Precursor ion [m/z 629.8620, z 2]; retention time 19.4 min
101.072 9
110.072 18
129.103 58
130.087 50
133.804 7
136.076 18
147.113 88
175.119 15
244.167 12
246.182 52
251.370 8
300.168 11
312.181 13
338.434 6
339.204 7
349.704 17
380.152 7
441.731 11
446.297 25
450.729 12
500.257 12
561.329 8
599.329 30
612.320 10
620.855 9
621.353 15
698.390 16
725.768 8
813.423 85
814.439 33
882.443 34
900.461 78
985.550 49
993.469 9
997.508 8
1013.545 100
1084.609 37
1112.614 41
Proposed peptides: {"RSQQVVDSLVK": "99%"}
Modified residues: none
Chemical formula: C53H95N17O18
Mass error: +4.2 ppm
Species: Saccharomyces cerevisiae
Neutral mass: 1257.709 Da
Assigned peaks: {"101.07": "Q immonium", "129.10": "y1-H2O+", "130.09": "y1-NH3+", "147.11": "y1+", "246.18": "y2+", "300.17": "b5++", "349.70": "b6++", "441.73": "b8-H2O++", "446.30": "y4+", "450.73": "b8++", "500.26": "b4+", "561.33": "y5+", "599.33": "b5+", "620.86": "prec-H2O++", "621.35": "prec-NH3++", "698.39": "b6+", "813.42": "b7+", "882.44": "b8-H2O+", "900.46": "b8+", "985.55": "a9+", "1013.55": "b9+", "1084.61": "y10-H2O+", "1112.61": "b10+"}

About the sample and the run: This one is from Saccharomyces cerevisiae. Sample details: material: mitochondria; genotype: wild type; method: Orbitrap Exploris 480, DDA positive mode. Digestion: trypsin. Acquired with HCD fragmentation.